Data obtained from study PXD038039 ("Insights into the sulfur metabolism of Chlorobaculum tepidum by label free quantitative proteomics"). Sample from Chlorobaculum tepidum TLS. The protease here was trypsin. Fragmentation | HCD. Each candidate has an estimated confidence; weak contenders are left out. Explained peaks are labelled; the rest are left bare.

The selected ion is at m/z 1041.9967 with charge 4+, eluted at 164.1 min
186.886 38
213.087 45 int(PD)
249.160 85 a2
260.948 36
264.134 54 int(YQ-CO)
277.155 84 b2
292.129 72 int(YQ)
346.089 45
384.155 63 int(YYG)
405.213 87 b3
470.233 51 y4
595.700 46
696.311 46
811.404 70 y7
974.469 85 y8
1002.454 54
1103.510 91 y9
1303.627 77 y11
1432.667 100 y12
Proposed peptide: LYQYYGAPDADRIIIM[Oxidation]M[Oxidation]GSGAETALETVEYLNNHGEK (prob. 0.60); else another sequence or form (prob. 0.40)
Observed mass: 4163.958 Da